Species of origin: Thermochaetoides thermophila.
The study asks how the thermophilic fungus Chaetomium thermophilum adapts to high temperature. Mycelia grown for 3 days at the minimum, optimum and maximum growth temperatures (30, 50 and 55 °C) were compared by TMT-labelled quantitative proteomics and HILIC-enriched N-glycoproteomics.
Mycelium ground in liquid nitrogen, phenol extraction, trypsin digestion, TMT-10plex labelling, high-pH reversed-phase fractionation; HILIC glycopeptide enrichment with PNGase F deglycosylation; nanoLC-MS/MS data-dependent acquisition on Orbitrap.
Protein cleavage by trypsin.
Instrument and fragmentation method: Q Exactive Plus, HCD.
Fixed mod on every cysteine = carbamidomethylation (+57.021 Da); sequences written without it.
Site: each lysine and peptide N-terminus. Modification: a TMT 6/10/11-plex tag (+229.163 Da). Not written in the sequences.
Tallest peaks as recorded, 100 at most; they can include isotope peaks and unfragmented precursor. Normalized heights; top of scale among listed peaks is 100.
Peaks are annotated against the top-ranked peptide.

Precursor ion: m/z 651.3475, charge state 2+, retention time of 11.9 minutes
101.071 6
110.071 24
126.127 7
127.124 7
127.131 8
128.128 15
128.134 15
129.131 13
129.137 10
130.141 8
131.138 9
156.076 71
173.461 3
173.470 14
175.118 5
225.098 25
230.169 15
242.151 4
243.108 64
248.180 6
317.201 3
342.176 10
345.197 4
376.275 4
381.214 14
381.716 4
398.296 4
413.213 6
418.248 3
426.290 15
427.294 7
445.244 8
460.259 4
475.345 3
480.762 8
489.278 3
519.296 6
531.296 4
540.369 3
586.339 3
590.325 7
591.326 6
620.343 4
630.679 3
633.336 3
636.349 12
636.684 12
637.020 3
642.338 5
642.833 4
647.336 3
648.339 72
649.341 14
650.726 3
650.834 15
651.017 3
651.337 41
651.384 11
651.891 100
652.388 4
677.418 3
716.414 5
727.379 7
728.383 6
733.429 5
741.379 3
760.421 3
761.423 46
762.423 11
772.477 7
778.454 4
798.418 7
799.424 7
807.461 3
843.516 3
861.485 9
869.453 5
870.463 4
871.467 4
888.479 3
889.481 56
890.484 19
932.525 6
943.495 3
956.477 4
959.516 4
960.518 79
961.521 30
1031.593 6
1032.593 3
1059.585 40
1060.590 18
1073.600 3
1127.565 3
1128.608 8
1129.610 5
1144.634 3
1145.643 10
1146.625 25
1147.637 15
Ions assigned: 156.076 y1, 243.108 y2, 342.176 y3, 413.213 y4, 317.201 b1, 418.248 b2, 519.296 b3, 648.339 b4, 761.423 b5, 889.481 b6, 960.518 b7, 1059.585 b8, 1146.625 b9, 225.098 y2-H2O, 636.349 y6-H2O, 871.467 b6-H2O, 943.495 b7-NH3, 1128.608 b9-H2O, 620.343 a4, 733.429 a5, 861.485 a6, 932.525 a7, 1031.593 a8, 642.338 p-H2O(2+), 242.151 int. IQ, 101.071 Q immonium, 110.071 H immonium, 230.169 cleaved tag, 126.127 reporter ion, 127.124 reporter ion, 127.131 reporter ion, 128.128 reporter ion, 128.134 reporter ion, 129.131 reporter ion, 129.137 reporter ion, 130.141 reporter ion, 131.138 reporter ion, 642.833 p-H2O(2+) 13C, 649.341 b4 13C, 762.423 b5 13C, 890.484 b6 13C, 961.521 b7 13C, 1032.593 a8 13C, 1060.590 b8 13C, 1129.610 b9-H2O 13C, 1147.637 b9 13C
Candidates:
* STTEIQAVSH (prob. 99%)
Formula: C52[13C]4H93N14[15N]O20
Calculated mass: 1300.6826 Da
Precursor error: -1.6 ppm
Cleavages seen: 9 of 9
Protein match: Putative GTP binding protein (CTHT_0001700, G0RZ49)
Protein's organism: Chaetomium thermophilum
Measured neutral mass: 1300.680 Da
Specificity: one end was not made by the enzyme